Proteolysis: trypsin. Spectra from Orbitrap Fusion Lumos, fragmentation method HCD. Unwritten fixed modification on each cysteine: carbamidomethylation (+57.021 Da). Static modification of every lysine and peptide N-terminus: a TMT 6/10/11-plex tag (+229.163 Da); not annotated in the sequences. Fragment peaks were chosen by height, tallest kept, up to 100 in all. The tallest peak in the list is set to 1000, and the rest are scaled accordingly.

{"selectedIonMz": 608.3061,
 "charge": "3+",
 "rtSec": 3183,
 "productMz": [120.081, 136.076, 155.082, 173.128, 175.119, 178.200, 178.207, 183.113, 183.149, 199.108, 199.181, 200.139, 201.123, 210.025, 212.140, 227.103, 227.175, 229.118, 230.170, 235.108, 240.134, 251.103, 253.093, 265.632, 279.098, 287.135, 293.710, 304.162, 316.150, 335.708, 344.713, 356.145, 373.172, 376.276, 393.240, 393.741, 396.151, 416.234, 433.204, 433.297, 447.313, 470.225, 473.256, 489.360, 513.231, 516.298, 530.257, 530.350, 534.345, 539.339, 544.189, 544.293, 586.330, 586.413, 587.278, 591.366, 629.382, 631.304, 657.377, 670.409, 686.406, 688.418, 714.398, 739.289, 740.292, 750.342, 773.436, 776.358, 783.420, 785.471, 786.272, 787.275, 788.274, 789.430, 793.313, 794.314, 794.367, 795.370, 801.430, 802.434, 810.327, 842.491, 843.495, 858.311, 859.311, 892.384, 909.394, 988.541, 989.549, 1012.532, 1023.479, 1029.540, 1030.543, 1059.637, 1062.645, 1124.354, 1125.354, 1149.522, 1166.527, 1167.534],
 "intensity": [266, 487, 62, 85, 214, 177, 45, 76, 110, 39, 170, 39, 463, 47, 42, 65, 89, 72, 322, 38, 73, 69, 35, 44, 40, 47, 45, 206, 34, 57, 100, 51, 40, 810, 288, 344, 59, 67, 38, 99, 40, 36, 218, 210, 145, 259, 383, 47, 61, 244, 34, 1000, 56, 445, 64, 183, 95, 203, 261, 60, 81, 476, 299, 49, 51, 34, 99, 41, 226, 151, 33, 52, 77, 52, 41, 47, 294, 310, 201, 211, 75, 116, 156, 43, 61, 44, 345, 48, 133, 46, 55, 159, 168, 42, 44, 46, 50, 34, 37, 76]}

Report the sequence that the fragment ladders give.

The 3+ precursor ion, m/z 608.3061, has neutral mass 1821.896 Da.

y series, read from the C-terminus, starting from water plus a proton (19.018):
y1 175.119: +156.101 = R
y2 304.162: +129.043 = E
y3 433.204: +129.042 = E
y4 530.257: +97.053 = P
y5 631.304: +101.047 = T
y6 794.367: +163.063 = Y
y7 909.394: +115.027 = D
y? 1166.527: +257.133 = tentatively A + W, or R + T, order unknown
From the last y ion to the intact peptide (MH+): 656.38 = an unresolved gap

b ions, from the N-terminus, starting at a proton (1.007):
b? 416.234: +415.227 = tentatively W, or A + D, or E + G, after taking off the terminal +229.16, order unknown
b? 473.256: +57.022 = G
b? 544.293: +71.037 = A
b? 657.377: +113.084 = L/I
b? 714.398: +57.021 = G
b? 801.430: +87.032 = S
b? 1029.540: +228.110 = tentatively D + L/I, or E + V, or M + P, order unknown

From b 801.430, y 909.394 and the neutral mass: 113.09 = L/I

Sequence with mass gaps: [415.227 Da]GALGSLDYTPEER. Leu and Ile weigh the same, so both are written L.

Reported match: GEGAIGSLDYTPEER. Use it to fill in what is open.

The gap of 415.227 is [+229.1629]-GE, calculated 415.227.
Peptide mass: 1821.895 Da (calculated).

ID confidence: 99%
Peak labels: imm Y = 136.076, y1 = 175.119, cleaved tag = 230.170, y4++ = 265.632, y2-NH3 = 287.135, y2 = 304.162, int SLD = 316.150, int PEE = 356.145, int GSLD = 373.172, b2 = 416.234, y3 = 433.204, b3 = 473.256, y4-NH3 = 513.231, a4 = 516.298, y4 = 530.257, b4 = 544.293, a5 = 629.382, y5 = 631.304, b5 = 657.377, a6 = 686.406, b6 = 714.398, a7 = 773.436, y6-H2O = 776.358, b7-H2O = 783.420, y6 = 794.367, b7 = 801.430, y7 = 909.394, b9 = 1029.540, b9 13C = 1030.543, y10 = 1166.527